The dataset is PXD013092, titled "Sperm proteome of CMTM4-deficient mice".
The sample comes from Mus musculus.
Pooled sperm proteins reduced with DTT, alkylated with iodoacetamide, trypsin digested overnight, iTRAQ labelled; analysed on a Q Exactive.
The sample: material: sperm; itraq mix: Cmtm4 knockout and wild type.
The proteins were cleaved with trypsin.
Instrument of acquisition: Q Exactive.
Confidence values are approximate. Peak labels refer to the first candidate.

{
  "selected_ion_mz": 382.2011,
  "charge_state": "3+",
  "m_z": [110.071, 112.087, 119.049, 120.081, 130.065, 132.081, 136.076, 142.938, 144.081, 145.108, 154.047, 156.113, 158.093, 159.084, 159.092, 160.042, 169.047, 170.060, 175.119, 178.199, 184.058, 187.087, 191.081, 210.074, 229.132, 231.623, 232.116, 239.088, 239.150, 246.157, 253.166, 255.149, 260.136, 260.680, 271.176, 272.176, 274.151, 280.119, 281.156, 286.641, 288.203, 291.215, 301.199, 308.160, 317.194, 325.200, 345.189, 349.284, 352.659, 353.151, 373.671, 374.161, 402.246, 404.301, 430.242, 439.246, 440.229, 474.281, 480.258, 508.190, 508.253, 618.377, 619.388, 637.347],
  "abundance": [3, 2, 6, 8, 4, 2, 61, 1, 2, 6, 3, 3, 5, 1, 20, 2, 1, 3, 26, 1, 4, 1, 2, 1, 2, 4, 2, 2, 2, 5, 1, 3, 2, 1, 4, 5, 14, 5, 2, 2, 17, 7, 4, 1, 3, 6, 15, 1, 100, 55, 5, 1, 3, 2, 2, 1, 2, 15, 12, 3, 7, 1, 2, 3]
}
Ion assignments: 175.12 y1 +R, 288.20 y2 +L, 474.28 y3 +W, 637.35 y4 +Y, 274.15 b1 +[iTRAQ4plex]-E, 345.19 b2 +A, 508.25 b3 +Y, 158.09 y1-NH3, 271.18 y2-NH3, 229.13 y3-NH3²⁺, 246.16 a1, 317.19 a2, 480.26 a3, 112.09 immonium R-NH3, 136.08 immonium Y, 159.09 immonium W, 145.11 cleaved tag
Sequence: [iTRAQ4plex]-EAYYWLR
Match probability: 98%
Modified residues: an iTRAQ 4-plex tag on the N-terminus
Calculated mass: 1143.5835 Da
Precursor mass error: -1.8 ppm
Explained intensity: 44%
Bond coverage: 6 of 6
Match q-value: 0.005
Source protein: Dolichyl-diphosphooligosaccharide--protein glycosyltransferase subunit STT3A (Stt3a, P46978)
Neutral mass: 1143.581 Da